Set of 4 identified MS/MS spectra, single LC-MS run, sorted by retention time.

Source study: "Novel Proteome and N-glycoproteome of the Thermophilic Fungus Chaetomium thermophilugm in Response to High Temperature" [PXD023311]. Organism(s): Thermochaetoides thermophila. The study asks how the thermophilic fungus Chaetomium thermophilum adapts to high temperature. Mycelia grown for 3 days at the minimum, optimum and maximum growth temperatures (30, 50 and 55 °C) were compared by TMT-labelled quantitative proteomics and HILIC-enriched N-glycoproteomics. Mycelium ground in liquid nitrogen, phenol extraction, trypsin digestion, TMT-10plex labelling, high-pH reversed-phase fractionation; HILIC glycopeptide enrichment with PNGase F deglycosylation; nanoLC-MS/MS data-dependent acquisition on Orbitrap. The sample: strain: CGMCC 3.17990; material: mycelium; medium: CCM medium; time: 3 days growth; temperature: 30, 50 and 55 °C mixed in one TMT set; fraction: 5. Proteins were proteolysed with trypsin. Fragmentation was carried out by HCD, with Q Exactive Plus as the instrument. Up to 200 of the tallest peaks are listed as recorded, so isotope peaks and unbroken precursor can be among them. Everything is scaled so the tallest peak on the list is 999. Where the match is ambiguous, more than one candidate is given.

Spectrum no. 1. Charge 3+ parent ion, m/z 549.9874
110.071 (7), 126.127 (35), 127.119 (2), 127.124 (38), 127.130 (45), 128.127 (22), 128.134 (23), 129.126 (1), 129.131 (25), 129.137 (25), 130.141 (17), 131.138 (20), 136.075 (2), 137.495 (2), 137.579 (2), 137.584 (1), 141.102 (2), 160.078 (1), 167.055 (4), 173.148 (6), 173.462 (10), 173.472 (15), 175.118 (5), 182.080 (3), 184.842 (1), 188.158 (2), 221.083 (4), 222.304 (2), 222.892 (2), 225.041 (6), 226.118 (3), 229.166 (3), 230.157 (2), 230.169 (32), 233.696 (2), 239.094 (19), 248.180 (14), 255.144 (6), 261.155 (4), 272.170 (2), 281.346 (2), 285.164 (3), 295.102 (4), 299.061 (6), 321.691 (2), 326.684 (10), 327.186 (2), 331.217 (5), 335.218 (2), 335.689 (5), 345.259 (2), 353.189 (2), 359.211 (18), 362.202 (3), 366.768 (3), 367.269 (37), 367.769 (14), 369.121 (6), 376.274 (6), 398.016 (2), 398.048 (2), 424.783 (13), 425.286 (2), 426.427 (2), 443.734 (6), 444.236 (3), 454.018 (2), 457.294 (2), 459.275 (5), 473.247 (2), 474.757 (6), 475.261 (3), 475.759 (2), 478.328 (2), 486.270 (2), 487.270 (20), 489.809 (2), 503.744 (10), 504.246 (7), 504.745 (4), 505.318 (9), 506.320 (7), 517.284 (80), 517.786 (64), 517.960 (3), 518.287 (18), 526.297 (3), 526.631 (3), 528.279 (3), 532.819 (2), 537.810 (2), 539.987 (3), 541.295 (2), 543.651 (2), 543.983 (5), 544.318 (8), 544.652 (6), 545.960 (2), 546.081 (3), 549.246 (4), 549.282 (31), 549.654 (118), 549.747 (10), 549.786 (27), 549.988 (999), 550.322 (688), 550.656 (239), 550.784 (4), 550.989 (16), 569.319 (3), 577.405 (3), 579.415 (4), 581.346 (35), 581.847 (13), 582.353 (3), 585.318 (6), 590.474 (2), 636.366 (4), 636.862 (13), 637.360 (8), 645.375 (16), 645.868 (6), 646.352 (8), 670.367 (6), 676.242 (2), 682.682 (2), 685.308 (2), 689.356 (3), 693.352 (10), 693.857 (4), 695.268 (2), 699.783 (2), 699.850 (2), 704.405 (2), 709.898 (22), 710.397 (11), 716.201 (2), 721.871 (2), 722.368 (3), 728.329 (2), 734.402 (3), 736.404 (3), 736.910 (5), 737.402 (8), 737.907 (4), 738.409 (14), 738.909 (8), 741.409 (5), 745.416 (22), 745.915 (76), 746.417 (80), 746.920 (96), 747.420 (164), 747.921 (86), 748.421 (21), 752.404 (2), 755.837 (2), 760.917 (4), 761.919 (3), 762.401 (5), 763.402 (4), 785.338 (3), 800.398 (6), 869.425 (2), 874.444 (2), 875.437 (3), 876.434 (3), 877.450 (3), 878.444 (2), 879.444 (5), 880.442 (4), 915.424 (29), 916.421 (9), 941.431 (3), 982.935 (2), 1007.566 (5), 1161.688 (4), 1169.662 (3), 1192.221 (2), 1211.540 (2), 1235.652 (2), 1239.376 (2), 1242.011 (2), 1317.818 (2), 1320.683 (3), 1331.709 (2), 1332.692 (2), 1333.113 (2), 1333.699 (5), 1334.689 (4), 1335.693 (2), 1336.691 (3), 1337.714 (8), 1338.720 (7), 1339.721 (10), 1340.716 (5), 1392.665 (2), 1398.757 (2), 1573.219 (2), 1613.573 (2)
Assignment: [+229.1629]-EQPSEDK[+229.1629]K[+229.1629]
How sure: 0.95
Bond coverage: 6 of 7
Ions assigned: 126.127 = tag reporter, 127.119 = tag reporter, 127.124 = tag reporter, 127.130 = tag reporter, 128.127 = tag reporter, 128.134 = tag reporter, 129.126 = tag reporter, 129.131 = tag reporter, 129.137 = tag reporter, 130.141 = tag reporter, 131.138 = tag reporter, 230.169 = whole tag, 331.217 = a1, 359.211 = b1, 367.269 = y2²⁺, 367.769 = y2²⁺ iso1, 376.274 = y1, 424.783 = y3²⁺, 425.286 = y3²⁺ iso1, 459.275 = a2, 487.270 = b2, 532.819 = y5²⁺, 543.983 = precursor-H2O³⁺, 544.318 = precursor-NH3³⁺, 544.652 = precursor-NH3³⁺ iso1, 549.988 = precursor³⁺, 550.322 = precursor³⁺ iso1, 550.656 = precursor³⁺ iso2, 550.989 = precursor³⁺ iso3, 581.346 = y6²⁺, 581.847 = y6²⁺ iso1, 582.353 = y6²⁺ iso2, 636.366 = y7-H2O²⁺, 636.862 = y7-NH3²⁺, 637.360 = y7-NH3²⁺ iso1, 645.375 = y7²⁺, 800.398 = b5, 915.424 = b6, 916.421 = b6 iso1, 1161.688 = y6

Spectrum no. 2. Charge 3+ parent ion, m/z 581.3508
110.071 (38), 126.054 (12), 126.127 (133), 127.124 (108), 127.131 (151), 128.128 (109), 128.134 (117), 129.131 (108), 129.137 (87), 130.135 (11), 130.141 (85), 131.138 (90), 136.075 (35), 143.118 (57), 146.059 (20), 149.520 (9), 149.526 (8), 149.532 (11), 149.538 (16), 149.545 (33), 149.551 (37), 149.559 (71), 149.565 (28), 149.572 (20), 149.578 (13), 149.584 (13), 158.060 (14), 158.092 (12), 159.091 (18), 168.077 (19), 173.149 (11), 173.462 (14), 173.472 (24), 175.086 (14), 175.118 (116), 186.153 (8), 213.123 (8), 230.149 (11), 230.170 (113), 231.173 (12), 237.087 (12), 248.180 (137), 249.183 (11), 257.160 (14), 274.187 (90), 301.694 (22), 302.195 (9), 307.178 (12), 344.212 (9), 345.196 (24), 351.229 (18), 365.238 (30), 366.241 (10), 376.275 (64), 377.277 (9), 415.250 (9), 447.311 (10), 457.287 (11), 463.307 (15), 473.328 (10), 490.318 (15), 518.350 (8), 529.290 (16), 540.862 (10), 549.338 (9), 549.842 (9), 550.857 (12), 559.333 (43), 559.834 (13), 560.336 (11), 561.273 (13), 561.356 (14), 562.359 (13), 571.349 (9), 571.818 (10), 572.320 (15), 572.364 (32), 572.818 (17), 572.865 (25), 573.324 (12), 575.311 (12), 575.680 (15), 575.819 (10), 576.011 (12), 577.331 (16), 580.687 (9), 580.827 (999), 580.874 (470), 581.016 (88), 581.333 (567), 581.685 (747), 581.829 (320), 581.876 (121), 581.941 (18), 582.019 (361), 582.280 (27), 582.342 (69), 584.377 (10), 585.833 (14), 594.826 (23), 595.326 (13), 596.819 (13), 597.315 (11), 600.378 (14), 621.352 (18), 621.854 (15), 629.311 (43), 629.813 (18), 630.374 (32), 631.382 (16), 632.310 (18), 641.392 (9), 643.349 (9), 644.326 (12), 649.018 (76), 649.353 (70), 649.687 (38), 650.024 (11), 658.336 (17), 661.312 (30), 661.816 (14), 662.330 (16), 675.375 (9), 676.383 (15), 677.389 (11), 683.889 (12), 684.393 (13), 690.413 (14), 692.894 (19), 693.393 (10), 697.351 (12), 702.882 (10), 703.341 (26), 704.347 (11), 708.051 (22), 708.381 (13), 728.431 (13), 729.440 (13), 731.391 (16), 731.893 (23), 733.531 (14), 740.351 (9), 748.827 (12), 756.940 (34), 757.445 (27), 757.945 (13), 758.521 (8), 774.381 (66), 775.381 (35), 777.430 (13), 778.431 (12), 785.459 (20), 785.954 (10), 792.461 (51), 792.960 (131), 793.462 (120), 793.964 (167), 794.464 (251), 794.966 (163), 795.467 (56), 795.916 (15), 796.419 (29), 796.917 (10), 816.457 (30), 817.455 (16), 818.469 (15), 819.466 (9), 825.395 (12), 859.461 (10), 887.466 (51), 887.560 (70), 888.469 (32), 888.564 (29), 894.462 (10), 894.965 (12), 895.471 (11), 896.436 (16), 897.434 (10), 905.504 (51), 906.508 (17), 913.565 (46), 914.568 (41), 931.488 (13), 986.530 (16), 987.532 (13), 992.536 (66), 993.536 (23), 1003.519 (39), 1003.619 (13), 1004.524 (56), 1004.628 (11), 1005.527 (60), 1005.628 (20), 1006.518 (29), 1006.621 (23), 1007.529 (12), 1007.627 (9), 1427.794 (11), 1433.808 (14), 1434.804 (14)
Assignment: [+229.1629]-GSSNSYAIK[+229.1629]K[+229.1629]
How sure: 0.90
Bond coverage: 7 of 9
Ions assigned: 126.127 = tag reporter, 127.124 = tag reporter, 127.131 = tag reporter, 128.128 = tag reporter, 128.134 = tag reporter, 129.131 = tag reporter, 129.137 = tag reporter, 130.135 = tag reporter, 130.141 = tag reporter, 131.138 = tag reporter, 136.075 = Imm-Y, 230.170 = whole tag, 231.173 = whole tag iso1, 376.275 = y1, 377.277 = y1 iso1, 540.862 = y5²⁺, 575.680 = precursor-NH3³⁺, 576.011 = precursor-NH3³⁺ iso1, 584.377 = y6²⁺, 662.330 = b5, 675.375 = b9-NH3²⁺, 683.889 = b9²⁺, 684.393 = b9²⁺ iso1, 728.431 = y9²⁺, 733.531 = y2, 825.395 = b6, 896.436 = b7, 897.434 = b7 iso1

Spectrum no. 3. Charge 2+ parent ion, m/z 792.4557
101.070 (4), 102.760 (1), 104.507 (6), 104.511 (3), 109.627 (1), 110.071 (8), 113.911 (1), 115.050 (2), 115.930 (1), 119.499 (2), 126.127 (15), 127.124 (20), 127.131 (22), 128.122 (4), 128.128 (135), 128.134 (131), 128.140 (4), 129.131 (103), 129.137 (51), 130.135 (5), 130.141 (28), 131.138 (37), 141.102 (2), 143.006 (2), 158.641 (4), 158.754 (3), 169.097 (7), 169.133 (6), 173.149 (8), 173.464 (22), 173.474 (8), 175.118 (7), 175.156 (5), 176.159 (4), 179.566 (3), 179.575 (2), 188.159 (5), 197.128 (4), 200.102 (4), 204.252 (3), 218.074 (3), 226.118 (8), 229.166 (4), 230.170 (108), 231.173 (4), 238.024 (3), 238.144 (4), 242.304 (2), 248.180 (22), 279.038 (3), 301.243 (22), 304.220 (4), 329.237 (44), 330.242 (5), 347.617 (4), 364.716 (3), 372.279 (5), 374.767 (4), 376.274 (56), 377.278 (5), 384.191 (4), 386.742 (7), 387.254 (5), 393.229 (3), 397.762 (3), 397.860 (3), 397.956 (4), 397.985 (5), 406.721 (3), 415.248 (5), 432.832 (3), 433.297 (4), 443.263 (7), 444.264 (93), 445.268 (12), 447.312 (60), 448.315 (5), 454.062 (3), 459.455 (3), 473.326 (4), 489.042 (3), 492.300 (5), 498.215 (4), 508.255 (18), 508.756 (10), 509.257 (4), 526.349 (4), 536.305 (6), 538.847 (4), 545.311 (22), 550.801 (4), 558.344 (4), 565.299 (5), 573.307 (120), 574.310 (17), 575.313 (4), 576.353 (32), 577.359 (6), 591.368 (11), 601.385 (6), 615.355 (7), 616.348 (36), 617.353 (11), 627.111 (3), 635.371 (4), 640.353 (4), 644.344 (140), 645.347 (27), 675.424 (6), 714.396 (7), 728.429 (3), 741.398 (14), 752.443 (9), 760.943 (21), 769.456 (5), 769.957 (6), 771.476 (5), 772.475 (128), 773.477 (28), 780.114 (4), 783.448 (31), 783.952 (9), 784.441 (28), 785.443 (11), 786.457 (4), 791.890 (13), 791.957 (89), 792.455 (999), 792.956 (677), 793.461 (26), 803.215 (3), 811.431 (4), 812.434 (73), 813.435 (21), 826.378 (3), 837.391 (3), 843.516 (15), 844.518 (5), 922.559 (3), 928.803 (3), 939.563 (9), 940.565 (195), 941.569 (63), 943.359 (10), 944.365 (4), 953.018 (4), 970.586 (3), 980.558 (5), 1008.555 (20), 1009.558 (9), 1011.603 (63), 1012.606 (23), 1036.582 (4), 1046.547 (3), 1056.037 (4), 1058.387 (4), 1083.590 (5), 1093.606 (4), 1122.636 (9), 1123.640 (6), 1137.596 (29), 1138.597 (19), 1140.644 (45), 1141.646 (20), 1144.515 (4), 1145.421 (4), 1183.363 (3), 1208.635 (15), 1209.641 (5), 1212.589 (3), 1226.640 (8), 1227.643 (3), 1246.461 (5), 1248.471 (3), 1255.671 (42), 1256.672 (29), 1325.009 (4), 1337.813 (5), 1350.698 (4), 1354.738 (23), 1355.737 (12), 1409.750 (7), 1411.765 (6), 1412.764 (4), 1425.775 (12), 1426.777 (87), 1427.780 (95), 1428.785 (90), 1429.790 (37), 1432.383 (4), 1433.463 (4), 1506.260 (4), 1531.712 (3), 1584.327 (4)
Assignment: [+229.1629]-VDEAPAPVEAK[+229.1629]
How sure: 0.99
Bond coverage: 10 of 10
Ions assigned: 126.127 = tag reporter, 127.124 = tag reporter, 127.131 = tag reporter, 128.122 = tag reporter, 128.128 = tag reporter, 128.134 = tag reporter, 128.140 = tag reporter, 129.131 = tag reporter, 129.137 = tag reporter, 130.135 = tag reporter, 130.141 = tag reporter, 131.138 = tag reporter, 141.102 = int AP-CO, 169.097 = int AP, 169.133 = int PV-CO, 197.128 = int PV, 230.170 = whole tag, 231.173 = whole tag iso1, 301.243 = a1, 329.237 = b1, 330.242 = b1 iso1, 376.274 = y1, 377.278 = y1 iso1, 386.742 = y5²⁺, 444.264 = b2, 445.268 = b2 iso1, 447.312 = y2, 448.315 = y2 iso1, 545.311 = a3, 558.344 = y3-H2O, 565.299 = int PAPVEA, 573.307 = b3, 574.310 = b3 iso1, 575.313 = b3 iso2, 576.353 = y3, 577.359 = y3 iso1, 616.348 = a4, 617.353 = a4 iso1, 644.344 = b4, 645.347 = b4 iso1, 675.424 = y4, 741.398 = b5, 772.475 = y5, 773.477 = y5 iso1, 783.448 = precursor-H2O²⁺, 783.952 = precursor-H2O²⁺ iso1, 784.441 = a6, 785.443 = a6 iso1, 792.455 = precursor²⁺, 792.956 = precursor²⁺ iso1, 793.461 = precursor²⁺ iso2, 812.434 = b6, 813.435 = b6 iso1, 843.516 = y6, 844.518 = y6 iso1, 922.559 = y7-H2O, 940.565 = y7, 941.569 = y7 iso1, 980.558 = a8, 1008.555 = b8, 1009.558 = b8 iso1, 1011.603 = y8, 1012.606 = y8 iso1, 1122.636 = y9-H2O, 1123.640 = y9-H2O iso1, 1137.596 = b9, 1138.597 = b9 iso1, 1140.644 = y9, 1141.646 = y9 iso1, 1208.635 = b10, 1209.641 = b10 iso1, 1255.671 = y10, 1256.672 = y10 iso1

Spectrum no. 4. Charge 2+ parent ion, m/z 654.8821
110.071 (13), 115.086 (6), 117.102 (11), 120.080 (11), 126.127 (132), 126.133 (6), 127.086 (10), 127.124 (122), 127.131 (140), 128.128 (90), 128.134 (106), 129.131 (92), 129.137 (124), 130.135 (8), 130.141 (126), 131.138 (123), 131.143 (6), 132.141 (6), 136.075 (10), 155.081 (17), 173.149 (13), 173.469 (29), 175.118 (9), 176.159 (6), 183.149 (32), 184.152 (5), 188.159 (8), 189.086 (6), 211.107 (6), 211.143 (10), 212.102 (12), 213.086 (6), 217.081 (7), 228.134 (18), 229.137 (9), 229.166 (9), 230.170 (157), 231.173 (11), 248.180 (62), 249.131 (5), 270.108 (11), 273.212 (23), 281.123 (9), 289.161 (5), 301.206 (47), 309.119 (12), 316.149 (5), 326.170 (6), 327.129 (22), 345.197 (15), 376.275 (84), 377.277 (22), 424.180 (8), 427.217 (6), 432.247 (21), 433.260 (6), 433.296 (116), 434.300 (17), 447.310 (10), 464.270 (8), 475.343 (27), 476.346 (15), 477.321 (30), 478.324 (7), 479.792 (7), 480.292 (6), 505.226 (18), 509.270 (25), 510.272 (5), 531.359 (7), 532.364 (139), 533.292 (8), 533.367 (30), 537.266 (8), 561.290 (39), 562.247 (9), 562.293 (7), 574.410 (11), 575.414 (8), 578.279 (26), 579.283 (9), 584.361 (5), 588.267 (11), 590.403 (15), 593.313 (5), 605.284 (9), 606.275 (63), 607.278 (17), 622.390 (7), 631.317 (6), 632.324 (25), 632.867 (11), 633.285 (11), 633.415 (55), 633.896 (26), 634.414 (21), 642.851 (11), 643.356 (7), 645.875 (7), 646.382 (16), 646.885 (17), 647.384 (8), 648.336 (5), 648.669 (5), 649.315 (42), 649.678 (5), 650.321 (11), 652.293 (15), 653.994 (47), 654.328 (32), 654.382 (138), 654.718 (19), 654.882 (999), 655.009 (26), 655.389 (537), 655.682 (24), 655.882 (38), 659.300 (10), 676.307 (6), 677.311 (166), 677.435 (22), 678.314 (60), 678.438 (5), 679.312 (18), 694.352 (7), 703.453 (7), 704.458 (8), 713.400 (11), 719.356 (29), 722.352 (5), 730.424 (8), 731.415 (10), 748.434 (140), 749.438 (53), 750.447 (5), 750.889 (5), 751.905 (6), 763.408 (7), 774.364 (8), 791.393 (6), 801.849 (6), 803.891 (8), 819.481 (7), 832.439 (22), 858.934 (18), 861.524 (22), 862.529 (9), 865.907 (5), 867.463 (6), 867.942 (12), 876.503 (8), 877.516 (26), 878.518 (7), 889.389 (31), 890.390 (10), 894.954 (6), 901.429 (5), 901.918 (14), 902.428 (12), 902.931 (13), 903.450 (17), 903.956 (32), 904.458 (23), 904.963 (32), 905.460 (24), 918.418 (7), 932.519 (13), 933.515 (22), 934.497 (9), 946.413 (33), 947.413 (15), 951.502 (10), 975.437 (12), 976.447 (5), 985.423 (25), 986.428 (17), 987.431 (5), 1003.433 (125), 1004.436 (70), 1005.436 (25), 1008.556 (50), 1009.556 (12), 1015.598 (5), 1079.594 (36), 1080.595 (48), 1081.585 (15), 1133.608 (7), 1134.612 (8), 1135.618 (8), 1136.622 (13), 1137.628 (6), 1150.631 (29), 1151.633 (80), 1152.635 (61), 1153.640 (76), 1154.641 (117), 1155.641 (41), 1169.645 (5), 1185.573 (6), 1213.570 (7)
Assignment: [+229.1629]-AMEASLTK[+229.1629]
How sure: 0.99
Bond coverage: 7 of 7
Ions assigned: 126.127 = tag reporter, 126.133 = tag reporter, 127.124 = tag reporter, 127.131 = tag reporter, 128.128 = tag reporter, 128.134 = tag reporter, 129.131 = tag reporter, 129.137 = tag reporter, 130.135 = tag reporter, 130.141 = tag reporter, 131.138 = tag reporter, 131.143 = tag reporter, 132.141 = tag reporter iso1, 230.170 = whole tag, 231.173 = whole tag iso1, 273.212 = a1, 301.206 = b1, 376.275 = y1, 377.277 = y1 iso1, 432.247 = b2, 477.321 = y2, 478.324 = y2 iso1, 533.292 = a3, 561.290 = b3, 562.293 = b3 iso1, 590.403 = y3, 632.324 = b4, 645.875 = precursor-H2O²⁺, 654.882 = precursor²⁺, 655.389 = precursor²⁺ iso1, 677.435 = y4, 678.438 = y4 iso1, 719.356 = b5, 832.439 = b6, 877.516 = y6, 878.518 = y6 iso1, 1008.556 = y7, 1009.556 = y7 iso1